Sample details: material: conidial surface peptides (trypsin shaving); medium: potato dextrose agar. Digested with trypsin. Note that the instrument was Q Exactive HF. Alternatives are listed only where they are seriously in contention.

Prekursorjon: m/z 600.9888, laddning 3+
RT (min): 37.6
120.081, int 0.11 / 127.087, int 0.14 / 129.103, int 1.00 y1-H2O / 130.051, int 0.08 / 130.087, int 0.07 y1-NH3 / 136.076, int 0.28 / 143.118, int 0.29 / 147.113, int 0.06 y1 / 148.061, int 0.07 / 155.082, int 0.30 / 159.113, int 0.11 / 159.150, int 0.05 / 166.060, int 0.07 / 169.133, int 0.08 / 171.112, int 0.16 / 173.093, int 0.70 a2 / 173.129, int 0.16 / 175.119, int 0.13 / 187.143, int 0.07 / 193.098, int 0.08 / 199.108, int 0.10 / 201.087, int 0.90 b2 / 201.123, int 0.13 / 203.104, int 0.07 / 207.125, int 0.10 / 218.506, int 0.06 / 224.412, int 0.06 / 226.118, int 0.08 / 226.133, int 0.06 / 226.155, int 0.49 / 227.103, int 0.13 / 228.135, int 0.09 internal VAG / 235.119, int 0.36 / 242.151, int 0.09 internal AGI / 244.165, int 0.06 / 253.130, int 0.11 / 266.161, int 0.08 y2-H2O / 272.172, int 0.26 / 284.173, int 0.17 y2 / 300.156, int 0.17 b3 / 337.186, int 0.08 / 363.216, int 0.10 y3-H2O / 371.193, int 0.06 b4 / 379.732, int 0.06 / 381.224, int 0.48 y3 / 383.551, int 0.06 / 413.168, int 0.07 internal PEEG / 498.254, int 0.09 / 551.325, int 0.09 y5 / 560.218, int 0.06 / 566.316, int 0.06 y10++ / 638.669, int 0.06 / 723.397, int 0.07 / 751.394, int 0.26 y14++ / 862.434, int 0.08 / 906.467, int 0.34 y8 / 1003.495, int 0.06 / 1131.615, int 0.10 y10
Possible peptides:
  AEVAGIEPKPEEGIPHK 99%
PTMs: none; Molecular formula: C80H129N21O26; Calculated mass: 1799.9418 Da; Precursor mass error: +1.6 ppm; Explained intensity: 50%; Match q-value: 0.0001; Source protein: Lysine--tRNA ligase (ALT_0698, A0AAN4T735); Measured neutral mass: 1799.945 Da